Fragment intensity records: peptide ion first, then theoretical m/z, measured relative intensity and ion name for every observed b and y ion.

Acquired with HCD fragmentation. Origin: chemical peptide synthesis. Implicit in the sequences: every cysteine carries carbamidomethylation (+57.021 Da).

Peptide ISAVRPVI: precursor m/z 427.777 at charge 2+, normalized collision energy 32
132.102 = 3% = y1; 201.123 = 8% = b2; 328.223 = 6% = y3;
484.324 = 5% = y4; 583.393 = 12% = y5; 654.430 = 47% = y6;
723.451 = 6% = b7; 741.462 = 100% = y7

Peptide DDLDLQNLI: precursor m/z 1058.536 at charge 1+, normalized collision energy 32
231.061 = 21% = b2; 245.186 = 3% = y2; 344.145 = 41% = b3;
359.229 = 3% = y3; 459.172 = 100% = b4; 487.287 = 4% = y4;
572.256 = 29% = b5; 700.315 = 11% = b6; 814.358 = 11% = b7;
927.442 = 11% = b8

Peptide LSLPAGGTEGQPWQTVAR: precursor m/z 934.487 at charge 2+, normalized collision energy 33
175.119 = 8% = y1; 201.123 = 7% = b2; 246.156 = 10% = y2;
345.224 = 6% = y3; 446.272 = 15% = y4; 574.331 = 9% = y5;
693.842 = 1% = y13^2; 760.410 = 6% = y6; 777.887 = 53% = y15^2;
834.429 = 8% = y16^2; 857.463 = 100% = y7; 985.521 = 8% = y8;
1011.511 = 1% = b11; 1042.543 = 31% = y9; 1171.585 = 15% = y10;
1272.633 = 9% = y11; 1329.655 = 12% = y12; 1386.676 = 24% = y13;
1457.713 = 11% = y14; 1554.766 = 15% = y15

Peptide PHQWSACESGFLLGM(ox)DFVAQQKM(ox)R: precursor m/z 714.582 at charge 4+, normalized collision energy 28
175.119 = 6% = y1; 235.119 = 20% = b2; 318.648 = 2% = b5^2;
322.154 = 5% = y2; 354.167 = 3% = b6^2; 363.178 = 14% = b3;
434.182 = 7% = b7^2; 450.249 = 6% = y3; 485.908 = 6% = y12^3;
498.703 = 9% = b8^2; 512.274 = 8% = y8^2; 523.602 = 7% = y13^3;
542.219 = 7% = b9^2; 549.257 = 13% = b4; 569.787 = 6% = y9^2;
570.730 = 13% = b10^2; 572.625 = 2% = y14^3; 578.308 = 8% = y4;
636.289 = 12% = b5; 643.305 = 10% = y10^2; 644.264 = 21% = b11^2;
671.816 = 100% = y11^2; 700.806 = 11% = b12^2; 706.366 = 13% = y5;
707.326 = 28% = b6; 728.358 = 90% = y12^2; 757.348 = 2% = b13^2;
777.404 = 27% = y6; 784.900 = 56% = y13^2; 858.434 = 15% = y14^2;
867.357 = 9% = b7; 876.472 = 9% = y7; 886.945 = 24% = y15^2;
930.461 = 21% = y16^2; 994.982 = 8% = y17^2; 996.399 = 9% = b8;
1023.540 = 6% = y8; 1083.431 = 3% = b9; 1138.567 = 5% = y9;
1140.453 = 19% = b10; 1287.521 = 13% = b11; 1342.624 = 3% = y11;
1400.605 = 4% = b12